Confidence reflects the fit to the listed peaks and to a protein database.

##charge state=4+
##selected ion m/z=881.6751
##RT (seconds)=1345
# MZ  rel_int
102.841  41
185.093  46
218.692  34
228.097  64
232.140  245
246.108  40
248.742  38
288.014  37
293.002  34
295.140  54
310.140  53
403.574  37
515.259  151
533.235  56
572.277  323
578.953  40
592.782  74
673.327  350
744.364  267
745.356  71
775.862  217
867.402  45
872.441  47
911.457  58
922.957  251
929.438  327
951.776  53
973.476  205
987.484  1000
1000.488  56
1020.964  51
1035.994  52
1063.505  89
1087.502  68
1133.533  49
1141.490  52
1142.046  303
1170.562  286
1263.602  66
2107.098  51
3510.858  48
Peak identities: y2 at 232.140 | y5 at 515.259 | y6 at 572.277 | y7 at 673.327 | y8 at 744.364 | y10 at 929.438 | y11 at 1000.488 | y12 at 1087.502 | y13(2+) at 592.782 | y17(2+) at 775.862 | b9 at 867.402 | b11 at 1063.505 | b19(2+) at 922.957 | b20(2+) at 987.484 | b21(2+) at 1035.994 | b23(2+) at 1142.046 | b24(2+) at 1170.562 | b23-17(2+) at 1133.533 | internal SP at 185.093 | internal PPD at 310.140
Putative peptide: DAGGPRPESPVPAGRASLEEPPDGPSAGQATGPGEGR (prob. 90%)
Modified residues: none
Molecular formula: C146H231N47O55
Theoretical neutral mass: 3522.6724 Da
Precursor error: -0.3 ppm
Intensity explained: 78%
Cleavages seen: 15 of 36
Protein's organism: Homo sapiens
Stretches of unproven order: D1-S9, P10-V11, P12-E19, P22-D23, G28-Q29, P33-E35, G36-R37

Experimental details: Species of origin: Homo sapiens. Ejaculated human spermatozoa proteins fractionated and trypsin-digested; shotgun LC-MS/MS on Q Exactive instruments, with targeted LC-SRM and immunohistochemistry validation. Cleavage enzyme: trypsin. The fragments were produced by HCD.